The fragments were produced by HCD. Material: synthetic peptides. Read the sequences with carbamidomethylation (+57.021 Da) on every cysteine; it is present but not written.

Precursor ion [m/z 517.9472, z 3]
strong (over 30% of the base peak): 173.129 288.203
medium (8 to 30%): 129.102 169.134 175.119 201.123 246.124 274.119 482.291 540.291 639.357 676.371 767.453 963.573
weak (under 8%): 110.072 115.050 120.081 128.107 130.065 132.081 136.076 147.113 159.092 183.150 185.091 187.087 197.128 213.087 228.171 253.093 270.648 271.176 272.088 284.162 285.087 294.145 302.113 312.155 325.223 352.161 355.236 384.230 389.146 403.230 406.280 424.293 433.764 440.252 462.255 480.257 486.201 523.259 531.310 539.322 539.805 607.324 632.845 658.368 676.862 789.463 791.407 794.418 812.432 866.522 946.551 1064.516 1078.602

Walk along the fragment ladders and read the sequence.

The precursor ion at m/z 517.9472 carries charge 3+, so its neutral mass is 1550.820 Da.

The y ladder begins at 19.018 (water plus a proton) and is read from the C-terminus:
y1 175.119: +156.101 = R
y2 288.203: +113.084 = L/I
y3 403.230: +115.027 = D
y4 540.291: +137.061 = H
y5 639.357: +99.066 = V
y6 767.453: +128.096 = K
y7 866.522: +99.069 = V
y8 963.573: +97.051 = P
y9 1078.602: +115.029 = D
MH+ minus the last y ion: 473.23 = residues not identified by this step

The steps fix <473.23>DPVKVHDLR, where a mass stands for residues that they leave open. Mass does not tell L from I, so L stands for either.

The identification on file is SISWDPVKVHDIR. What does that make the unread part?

Gap 473.23 -> SISW (473.227)
Whole peptide: calculated 1550.821 Da, measured 1550.820.

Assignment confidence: very strong
Peak identities: 110.07: imm(H), 159.09: imm(W), 169.13: int. PV-CO, 173.13: a2, 175.12: y1, 185.09: int. DP-CO, 197.13: int. PV, 201.12: b2, 213.09: int. DP, 228.17: int. VK, 246.12: int. SW-CO, 253.09: int. HD, 270.65: y4++, 271.18: y2-NH3, 274.12: int. SW, 288.20: y2, 302.11: int. WD, 312.16: int. DPV, 325.22: int. PVK, 352.16: int. VHD, 384.23: y6++, 389.15: int. SWD, 403.23: y3, 424.29: int. PVKV, 433.76: y7++, 440.25: int. DPVK, 480.26: int. KVHD, 482.29: y8++, 486.20: int. SWDP, 523.26: y4-NH3, 539.81: y9++, 540.29: y4, 632.85: y10++, 639.36: y5, 767.45: y6, 866.52: y7, 946.55: y8-NH3, 963.57: y8, 1078.60: y9